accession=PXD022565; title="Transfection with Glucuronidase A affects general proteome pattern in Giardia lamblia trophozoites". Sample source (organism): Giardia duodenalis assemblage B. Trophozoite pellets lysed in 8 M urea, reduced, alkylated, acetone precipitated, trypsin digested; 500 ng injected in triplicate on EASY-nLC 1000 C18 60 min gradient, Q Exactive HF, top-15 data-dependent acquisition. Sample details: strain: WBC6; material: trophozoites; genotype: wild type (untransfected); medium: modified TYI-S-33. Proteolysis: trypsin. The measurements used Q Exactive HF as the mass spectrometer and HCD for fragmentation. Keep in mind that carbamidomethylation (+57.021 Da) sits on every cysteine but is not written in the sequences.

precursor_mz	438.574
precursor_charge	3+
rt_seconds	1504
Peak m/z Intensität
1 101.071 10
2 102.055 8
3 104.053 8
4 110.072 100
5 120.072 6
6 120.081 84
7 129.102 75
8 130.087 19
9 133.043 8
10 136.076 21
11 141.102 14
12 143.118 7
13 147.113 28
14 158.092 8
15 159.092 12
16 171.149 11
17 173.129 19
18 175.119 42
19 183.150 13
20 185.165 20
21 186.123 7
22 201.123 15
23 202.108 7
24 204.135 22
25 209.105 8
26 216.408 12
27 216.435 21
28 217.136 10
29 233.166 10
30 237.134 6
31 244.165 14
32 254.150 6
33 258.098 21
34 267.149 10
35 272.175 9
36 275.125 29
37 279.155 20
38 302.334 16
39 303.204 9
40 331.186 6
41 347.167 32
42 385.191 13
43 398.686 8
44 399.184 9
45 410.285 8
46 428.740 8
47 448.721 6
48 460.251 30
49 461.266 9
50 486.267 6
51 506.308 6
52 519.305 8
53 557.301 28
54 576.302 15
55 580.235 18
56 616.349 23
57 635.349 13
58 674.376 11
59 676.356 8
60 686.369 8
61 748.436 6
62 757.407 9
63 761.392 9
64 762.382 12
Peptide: IKIESDAPLGDR (0.90)
Chemical formula: C56H96N16O20; Monoisotopic mass: 1312.6987 Da; Matched intensity: 17%; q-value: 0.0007; Residues whose order the peaks leave open: I1-D6, G10-D11
Explained peaks:
102.06 → Imm-E
158.09 → y_1-NH3
175.12 → y_1
279.16 → y_5(2+)
347.17 → y_3
460.25 → y_4
557.30 → y_5
686.37 → b_6
757.41 → b_7